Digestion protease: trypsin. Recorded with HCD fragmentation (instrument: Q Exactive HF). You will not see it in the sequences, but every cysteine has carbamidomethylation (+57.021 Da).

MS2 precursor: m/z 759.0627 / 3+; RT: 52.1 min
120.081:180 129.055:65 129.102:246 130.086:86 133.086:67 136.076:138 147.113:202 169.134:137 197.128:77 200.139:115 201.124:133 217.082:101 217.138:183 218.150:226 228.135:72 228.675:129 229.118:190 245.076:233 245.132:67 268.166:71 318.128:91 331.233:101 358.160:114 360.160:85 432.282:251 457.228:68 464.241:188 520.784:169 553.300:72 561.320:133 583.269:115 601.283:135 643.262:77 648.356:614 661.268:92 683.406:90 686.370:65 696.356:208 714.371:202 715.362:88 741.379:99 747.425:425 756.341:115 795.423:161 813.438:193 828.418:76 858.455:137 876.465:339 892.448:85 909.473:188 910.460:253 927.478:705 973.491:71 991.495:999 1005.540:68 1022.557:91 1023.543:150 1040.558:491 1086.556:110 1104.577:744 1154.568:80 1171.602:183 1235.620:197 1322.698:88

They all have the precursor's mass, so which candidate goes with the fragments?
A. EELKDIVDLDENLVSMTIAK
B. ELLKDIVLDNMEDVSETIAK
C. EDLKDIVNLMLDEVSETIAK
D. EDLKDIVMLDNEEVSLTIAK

Best fit: C
The number of matched b and y ions is 5 for A, 8 for B, 21 for C and 9 for D.

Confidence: 99%
Assignments: 129.10 (y1-H2O); 130.09 (y1-NH3); 147.11 (y1); 200.14 (y2-H2O); 201.12 (y2-NH3); 217.08 (a2); 217.14 (LM-CO internal); 218.15 (y2); 228.14 (NL internal); 229.12 (DL internal); 245.08 (b2); 245.13 (LM internal); 318.13 (SET internal); 331.23 (y3); 358.16 (b3); 360.16 (MLD internal); 432.28 (y4); 457.23 (LDEV internal); 464.24 (b8(2+)); 520.78 (b9(2+)); 561.32 (y5); 583.27 (b5-H2O); 601.28 (b5); 648.36 (y6); 686.37 (a6); 696.36 (b6-H2O); 714.37 (b6); 747.43 (y7); 795.42 (b7-H2O); 813.44 (b7); 858.46 (y8-H2O); 876.47 (y8); 909.47 (b8-H2O); 910.46 (b8-NH3); 927.48 (b8); 973.49 (y9-H2O); 991.50 (y9); 1022.56 (b9-H2O); 1023.54 (b9-NH3); 1040.56 (b9); 1086.56 (y10-H2O); 1104.58 (y10); 1154.57 (b10-NH3); 1171.60 (b10); 1235.62 (y11)